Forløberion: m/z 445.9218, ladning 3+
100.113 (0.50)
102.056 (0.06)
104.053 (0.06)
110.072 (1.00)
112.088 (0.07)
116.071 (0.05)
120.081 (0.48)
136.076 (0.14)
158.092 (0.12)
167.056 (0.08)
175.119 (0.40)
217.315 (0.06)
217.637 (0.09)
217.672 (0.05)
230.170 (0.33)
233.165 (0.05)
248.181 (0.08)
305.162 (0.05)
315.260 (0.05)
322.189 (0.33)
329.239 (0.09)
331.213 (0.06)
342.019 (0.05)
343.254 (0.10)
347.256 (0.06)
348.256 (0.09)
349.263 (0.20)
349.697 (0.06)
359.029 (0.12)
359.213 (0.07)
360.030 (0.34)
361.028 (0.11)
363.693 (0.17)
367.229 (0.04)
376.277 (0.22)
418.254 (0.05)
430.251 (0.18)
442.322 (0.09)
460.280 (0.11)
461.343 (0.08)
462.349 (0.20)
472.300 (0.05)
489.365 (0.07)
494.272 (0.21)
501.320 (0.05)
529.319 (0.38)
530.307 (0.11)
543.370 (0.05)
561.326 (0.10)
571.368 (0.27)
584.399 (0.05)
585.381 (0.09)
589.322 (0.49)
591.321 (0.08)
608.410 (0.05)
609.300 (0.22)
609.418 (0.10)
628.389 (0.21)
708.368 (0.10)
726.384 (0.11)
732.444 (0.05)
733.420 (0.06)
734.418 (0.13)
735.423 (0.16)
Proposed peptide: (tmt)-EAVVVDYGVR (very strong)
Calculated monoisotopic mass: 1334.7397 Da | Error: +2.9 ppm | Intensity explained: 27% | Bonds covered: 8 of 9 | Protein: Alpha-mannosidase (Man2a2, A0A0G2JWG1) | Species: Rattus norvegicus
Assignments: immonium E (102.056); immonium R-NH3 (112.088); immonium Y (136.076); y1-NH3 (158.092); y1 (175.119); whole tag (230.170); y3 (331.213); b1 (359.213); b2 (430.251); y4 (494.272); a3 (501.320); b3 (529.319); y5 (609.300); b4 (628.389); y6 (708.368)

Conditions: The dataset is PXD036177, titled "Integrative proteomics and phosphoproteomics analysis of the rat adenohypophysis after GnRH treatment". The sample under study is from Rattus norvegicus. Conditions of this sample: material: adenohypophysis; multiplexed conditions: negative control and GnRH (gonadorelin) treated. Cleaved with trypsin. Recorded with HCD fragmentation (instrument: Q Exactive HF).